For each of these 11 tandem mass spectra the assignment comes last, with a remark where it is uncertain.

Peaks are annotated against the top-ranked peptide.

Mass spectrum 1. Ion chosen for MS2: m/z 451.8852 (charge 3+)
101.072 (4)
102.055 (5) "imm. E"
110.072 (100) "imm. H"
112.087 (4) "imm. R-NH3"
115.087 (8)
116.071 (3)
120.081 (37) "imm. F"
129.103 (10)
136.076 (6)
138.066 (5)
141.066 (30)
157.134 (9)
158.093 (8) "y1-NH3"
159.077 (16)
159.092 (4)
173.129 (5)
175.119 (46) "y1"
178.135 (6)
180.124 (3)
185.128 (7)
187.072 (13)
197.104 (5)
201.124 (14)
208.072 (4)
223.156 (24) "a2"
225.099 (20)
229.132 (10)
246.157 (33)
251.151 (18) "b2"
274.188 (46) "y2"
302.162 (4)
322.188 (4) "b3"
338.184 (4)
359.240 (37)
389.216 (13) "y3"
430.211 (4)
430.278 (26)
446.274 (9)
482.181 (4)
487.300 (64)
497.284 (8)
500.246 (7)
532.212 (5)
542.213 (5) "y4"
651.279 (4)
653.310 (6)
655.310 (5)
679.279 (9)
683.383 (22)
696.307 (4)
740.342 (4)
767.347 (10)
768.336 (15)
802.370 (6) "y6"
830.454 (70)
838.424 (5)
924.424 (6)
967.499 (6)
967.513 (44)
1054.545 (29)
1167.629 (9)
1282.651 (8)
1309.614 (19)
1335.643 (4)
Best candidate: HIAETFLEDVR plus an aluminium ion in place of three protons (+23.958 Da), site not determined 90%

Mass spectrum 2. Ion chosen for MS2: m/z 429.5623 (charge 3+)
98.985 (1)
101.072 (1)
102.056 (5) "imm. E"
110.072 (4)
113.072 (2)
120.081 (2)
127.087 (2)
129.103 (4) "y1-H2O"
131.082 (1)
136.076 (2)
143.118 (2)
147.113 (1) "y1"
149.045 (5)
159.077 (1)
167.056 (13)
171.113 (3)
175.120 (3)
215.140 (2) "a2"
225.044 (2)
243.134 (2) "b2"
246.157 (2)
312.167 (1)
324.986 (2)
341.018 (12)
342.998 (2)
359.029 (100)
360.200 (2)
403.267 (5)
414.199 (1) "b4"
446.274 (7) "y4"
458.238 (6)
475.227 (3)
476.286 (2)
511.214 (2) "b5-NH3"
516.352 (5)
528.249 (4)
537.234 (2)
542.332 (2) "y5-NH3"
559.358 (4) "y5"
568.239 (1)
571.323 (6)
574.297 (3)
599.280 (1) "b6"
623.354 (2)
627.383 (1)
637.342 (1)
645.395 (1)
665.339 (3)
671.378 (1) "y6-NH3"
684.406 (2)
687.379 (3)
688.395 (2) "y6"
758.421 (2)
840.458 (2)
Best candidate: LEGNNAELGAK[Carbamyl]K 40%

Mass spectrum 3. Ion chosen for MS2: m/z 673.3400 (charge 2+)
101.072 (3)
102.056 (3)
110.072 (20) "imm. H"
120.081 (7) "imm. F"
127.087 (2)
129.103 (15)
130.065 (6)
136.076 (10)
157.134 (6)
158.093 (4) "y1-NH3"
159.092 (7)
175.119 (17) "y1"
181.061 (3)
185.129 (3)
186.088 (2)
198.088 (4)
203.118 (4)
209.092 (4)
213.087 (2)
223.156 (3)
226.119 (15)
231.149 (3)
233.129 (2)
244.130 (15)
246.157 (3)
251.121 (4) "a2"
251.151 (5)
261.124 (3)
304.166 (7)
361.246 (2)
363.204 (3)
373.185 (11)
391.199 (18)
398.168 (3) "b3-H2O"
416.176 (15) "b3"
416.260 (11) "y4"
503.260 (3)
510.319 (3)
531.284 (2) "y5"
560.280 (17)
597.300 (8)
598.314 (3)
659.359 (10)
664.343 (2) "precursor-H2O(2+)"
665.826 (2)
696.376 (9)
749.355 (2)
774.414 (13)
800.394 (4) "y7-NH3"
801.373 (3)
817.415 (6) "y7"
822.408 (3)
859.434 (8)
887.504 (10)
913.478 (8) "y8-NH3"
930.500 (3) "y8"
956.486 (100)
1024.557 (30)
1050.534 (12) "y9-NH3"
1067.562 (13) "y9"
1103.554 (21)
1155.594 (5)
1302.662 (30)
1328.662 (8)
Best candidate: FMHLDK[Carbamyl]DGAIR 85%
Molecular formula: C58H92N18O17S; Calculated mass: 1344.6609 Da

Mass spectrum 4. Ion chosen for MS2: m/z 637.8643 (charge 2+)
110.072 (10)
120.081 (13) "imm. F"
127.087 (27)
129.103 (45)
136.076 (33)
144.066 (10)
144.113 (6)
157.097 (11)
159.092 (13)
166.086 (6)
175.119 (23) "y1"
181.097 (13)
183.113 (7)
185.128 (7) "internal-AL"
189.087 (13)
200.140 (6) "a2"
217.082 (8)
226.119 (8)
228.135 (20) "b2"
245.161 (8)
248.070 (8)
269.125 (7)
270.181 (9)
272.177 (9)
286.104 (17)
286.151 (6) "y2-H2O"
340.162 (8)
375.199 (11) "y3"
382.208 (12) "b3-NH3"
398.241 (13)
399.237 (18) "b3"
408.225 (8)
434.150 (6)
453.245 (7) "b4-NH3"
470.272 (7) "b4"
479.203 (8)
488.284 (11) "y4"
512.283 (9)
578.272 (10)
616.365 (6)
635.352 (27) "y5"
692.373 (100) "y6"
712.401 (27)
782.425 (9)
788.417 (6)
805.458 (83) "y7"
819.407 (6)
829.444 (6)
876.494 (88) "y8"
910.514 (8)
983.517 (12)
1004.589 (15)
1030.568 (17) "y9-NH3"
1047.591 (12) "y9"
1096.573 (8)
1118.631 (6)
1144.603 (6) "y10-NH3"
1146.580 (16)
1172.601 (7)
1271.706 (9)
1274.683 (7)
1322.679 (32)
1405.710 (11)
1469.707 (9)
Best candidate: INK[Carbamyl]ALGFIAER 85%
Molecular formula: C57H95N17O16; Calculated mass: 1273.7143 Da

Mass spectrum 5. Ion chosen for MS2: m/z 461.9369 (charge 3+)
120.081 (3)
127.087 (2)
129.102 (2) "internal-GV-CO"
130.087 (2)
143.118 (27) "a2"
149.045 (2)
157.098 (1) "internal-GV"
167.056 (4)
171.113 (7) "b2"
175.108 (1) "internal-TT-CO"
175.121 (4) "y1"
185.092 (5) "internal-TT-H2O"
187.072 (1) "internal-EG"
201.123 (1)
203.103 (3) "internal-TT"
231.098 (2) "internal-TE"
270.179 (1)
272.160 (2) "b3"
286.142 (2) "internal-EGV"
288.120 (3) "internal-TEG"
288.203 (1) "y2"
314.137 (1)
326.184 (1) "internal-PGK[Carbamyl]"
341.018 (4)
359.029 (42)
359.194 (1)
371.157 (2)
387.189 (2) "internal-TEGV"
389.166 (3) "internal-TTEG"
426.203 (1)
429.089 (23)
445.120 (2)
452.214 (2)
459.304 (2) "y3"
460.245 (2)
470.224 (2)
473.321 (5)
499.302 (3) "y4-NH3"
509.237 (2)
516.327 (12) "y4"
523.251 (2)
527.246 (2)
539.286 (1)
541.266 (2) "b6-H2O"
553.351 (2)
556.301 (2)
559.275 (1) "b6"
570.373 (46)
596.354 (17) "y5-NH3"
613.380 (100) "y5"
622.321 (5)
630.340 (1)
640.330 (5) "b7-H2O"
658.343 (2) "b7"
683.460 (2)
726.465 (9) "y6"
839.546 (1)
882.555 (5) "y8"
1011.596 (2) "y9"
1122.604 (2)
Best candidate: GITTEGVLPGK[Carbamyl]LR 90%
Molecular formula: C60H106N18O19; Calculated mass: 1382.7882 Da

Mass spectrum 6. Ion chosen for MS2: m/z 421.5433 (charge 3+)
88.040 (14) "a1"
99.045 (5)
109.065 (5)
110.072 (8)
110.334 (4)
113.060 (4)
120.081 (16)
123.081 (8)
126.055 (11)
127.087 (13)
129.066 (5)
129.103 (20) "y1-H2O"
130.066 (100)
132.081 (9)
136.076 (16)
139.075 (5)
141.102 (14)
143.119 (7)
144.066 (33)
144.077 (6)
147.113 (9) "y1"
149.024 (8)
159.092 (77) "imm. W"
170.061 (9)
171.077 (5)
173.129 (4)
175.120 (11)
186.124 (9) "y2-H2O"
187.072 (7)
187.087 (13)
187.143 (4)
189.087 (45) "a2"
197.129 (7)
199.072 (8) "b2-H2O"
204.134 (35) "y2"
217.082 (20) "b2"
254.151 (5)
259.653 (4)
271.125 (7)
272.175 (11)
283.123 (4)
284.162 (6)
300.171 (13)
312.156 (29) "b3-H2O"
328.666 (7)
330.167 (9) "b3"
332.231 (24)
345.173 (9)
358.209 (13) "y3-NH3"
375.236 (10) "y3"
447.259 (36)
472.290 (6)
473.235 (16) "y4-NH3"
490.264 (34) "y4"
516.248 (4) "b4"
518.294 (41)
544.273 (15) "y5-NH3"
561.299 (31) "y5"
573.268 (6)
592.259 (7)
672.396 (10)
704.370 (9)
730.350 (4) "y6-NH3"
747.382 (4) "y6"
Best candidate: DTLWWADK[Carbamyl]GK 90%
Molecular formula: C58H83N15O17; Calculated mass: 1261.6091 Da

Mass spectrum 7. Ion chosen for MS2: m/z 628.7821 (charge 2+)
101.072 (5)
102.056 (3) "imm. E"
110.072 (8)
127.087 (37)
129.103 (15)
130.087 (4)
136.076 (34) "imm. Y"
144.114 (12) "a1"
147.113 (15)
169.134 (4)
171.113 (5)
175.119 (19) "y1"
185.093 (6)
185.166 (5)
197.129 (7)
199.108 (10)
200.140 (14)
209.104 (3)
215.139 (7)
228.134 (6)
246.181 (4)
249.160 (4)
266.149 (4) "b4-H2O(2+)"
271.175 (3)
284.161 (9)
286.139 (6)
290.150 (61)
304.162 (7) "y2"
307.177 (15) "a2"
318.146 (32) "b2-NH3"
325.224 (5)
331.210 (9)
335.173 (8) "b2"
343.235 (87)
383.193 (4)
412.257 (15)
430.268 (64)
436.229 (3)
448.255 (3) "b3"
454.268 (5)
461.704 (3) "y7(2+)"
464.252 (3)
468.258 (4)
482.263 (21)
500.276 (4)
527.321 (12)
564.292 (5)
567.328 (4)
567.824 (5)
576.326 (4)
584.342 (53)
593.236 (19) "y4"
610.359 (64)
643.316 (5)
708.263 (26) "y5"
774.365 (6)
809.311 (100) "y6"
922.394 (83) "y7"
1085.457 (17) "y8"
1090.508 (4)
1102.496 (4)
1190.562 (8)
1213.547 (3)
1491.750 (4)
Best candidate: K[Carbamyl]YITDC[Carbamidomethyl]EER 90%
Molecular formula: C51H81N15O20S; Calculated mass: 1255.5503 Da

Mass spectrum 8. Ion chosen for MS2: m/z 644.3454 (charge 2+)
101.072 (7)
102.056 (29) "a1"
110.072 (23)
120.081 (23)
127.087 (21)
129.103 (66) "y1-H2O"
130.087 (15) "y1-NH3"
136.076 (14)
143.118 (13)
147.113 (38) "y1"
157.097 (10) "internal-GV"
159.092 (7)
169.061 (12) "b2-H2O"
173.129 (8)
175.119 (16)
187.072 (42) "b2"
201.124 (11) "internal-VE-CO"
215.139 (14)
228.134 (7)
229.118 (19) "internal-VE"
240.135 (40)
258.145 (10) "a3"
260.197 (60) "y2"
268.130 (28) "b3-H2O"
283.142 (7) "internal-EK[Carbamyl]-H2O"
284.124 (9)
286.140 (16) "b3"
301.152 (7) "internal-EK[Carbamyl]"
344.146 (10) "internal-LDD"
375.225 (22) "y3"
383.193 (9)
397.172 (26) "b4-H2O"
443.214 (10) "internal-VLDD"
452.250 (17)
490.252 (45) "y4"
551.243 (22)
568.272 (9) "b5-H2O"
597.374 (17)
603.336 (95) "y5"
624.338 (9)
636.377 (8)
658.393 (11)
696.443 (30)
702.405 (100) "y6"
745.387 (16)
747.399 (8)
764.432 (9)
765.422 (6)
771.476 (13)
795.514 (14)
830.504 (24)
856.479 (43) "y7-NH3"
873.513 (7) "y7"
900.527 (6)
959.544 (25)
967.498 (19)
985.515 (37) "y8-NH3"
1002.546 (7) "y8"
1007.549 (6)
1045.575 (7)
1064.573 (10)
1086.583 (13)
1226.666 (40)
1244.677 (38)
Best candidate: EGVEK[Carbamyl]VLDDLK 90%
Molecular formula: C55H94N14O21; Calculated mass: 1286.6718 Da

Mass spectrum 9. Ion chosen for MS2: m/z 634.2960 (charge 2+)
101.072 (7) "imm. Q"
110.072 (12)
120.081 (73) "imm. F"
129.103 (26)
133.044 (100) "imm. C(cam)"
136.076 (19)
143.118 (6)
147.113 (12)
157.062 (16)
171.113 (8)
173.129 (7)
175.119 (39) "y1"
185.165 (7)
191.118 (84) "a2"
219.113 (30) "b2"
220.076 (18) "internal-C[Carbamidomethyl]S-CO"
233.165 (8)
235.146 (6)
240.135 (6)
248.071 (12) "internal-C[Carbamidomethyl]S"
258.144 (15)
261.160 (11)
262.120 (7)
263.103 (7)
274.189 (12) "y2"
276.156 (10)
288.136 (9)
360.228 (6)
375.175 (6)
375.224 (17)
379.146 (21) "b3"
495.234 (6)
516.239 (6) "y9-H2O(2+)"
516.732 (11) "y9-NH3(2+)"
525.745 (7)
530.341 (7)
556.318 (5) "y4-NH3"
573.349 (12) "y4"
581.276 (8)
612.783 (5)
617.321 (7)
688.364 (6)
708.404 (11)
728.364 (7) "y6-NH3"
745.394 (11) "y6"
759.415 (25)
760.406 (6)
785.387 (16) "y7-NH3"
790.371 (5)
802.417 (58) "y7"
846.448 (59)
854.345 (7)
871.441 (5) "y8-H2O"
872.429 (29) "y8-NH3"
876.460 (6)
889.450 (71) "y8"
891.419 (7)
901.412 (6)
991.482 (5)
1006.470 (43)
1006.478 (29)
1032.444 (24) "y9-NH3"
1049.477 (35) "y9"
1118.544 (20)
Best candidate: AFC[Carbamidomethyl]SGGDQK[Carbamyl]VR 90%
Molecular formula: C51H82N18O18S; Calculated mass: 1266.5775 Da; Source protein: 1,4-dihydroxy-2-naphthoyl-CoA synthase (menB, A0A7H8UEQ3)

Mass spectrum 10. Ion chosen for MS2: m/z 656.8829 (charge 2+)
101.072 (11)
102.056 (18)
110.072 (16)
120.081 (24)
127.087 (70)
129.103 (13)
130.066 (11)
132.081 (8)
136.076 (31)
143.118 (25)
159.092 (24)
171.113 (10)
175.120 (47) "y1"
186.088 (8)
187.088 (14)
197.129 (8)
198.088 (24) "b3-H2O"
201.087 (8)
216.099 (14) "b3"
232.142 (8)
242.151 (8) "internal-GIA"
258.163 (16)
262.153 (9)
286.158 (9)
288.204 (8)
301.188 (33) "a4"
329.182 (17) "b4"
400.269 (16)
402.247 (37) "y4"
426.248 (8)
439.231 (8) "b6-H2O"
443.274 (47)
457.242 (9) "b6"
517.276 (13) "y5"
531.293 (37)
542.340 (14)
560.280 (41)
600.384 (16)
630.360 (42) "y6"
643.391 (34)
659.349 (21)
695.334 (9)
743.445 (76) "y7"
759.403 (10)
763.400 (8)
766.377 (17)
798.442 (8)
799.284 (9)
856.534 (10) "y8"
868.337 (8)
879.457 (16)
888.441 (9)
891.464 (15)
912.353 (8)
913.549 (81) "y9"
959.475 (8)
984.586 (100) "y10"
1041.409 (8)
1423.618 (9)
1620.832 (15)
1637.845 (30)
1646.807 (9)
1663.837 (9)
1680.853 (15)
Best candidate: ASGIAGIIIDGAVR 99%
Molecular formula: C57H101N17O18; Calculated mass: 1311.7510 Da

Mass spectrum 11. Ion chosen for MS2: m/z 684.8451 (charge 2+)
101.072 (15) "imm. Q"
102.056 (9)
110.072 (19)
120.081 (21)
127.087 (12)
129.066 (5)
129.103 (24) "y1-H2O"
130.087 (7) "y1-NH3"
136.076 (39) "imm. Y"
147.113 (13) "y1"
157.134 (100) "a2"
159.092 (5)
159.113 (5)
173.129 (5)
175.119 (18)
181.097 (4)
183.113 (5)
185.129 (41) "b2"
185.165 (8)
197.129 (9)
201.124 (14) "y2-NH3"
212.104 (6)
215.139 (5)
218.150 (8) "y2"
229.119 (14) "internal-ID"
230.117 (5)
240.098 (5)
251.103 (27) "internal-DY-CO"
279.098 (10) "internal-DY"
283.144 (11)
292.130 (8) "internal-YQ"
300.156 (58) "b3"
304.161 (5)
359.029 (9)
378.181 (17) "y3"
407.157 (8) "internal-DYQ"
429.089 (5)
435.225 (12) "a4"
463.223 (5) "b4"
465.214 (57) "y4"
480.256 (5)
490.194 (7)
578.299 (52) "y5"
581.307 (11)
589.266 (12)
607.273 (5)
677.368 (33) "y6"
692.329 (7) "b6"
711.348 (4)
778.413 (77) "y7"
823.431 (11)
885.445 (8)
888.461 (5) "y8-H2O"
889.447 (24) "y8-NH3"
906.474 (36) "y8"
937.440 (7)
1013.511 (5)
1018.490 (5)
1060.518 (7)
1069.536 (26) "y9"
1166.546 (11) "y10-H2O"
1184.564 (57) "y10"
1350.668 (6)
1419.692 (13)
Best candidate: AIDYQTVISC[Carbamidomethyl]AK 99%
Molecular formula: C59H97N15O20S; Calculated mass: 1367.6755 Da; Source protein: Galactokinase (galK, A0A7H8UJ71)

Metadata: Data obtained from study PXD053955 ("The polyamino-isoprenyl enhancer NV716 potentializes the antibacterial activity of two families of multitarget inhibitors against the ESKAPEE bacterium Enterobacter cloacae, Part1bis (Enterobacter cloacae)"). The analysed material came from Enterobacter cloacae. Cells treated overnight with probe plus NV716 were bead-lysed, clicked to desthiobiotin-PEG3-azide and enriched on streptavidin. Proteins ran briefly into a NuPAGE gel and were trypsin digested. LC-MS/MS ran on a Q Exactive Plus with HCD, label-free quantification. Protein cleavage by trypsin. Tandem mass spectra were obtained on Q Exactive Plus. Where isotope peaks gave a fragment's charge, it was converted to its singly charged m/z.